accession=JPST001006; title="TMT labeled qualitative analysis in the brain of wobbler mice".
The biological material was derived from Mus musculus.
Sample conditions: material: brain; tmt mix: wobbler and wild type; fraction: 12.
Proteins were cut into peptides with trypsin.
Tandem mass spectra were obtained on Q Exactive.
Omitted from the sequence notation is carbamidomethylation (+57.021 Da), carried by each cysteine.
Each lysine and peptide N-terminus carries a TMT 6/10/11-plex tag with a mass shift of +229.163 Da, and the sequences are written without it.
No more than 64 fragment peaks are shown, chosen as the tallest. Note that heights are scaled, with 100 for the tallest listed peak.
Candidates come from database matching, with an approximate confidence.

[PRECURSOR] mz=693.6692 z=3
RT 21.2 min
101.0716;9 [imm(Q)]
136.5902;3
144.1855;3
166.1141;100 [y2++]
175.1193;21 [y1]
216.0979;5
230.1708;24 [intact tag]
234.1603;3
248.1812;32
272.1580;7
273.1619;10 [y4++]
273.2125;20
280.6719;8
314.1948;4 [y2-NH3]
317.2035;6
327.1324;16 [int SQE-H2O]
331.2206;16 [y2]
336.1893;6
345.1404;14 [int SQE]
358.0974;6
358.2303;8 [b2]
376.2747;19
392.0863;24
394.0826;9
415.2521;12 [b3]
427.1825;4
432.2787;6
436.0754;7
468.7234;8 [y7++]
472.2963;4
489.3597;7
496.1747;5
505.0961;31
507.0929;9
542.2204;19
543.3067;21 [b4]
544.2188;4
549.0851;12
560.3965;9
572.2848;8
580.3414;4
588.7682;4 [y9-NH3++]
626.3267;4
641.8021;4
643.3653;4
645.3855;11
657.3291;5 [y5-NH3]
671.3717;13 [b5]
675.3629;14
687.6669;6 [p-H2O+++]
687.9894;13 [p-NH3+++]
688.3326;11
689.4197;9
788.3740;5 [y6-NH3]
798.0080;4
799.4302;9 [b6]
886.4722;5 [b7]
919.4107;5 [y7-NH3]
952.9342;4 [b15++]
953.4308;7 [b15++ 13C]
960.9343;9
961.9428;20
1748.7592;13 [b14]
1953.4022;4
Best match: GAGQQQSQEMMEVDRR
P(correct): 99%
Molecular formula: C79[13C]4H140N27[15N]O30S2; Calculated monoisotopic mass: 2077.9836 Da; Explained intensity: 49%; Taxon: Mus musculus; Order taken from the database: G1-A2, Q8-E9, M10-E12, V13-D14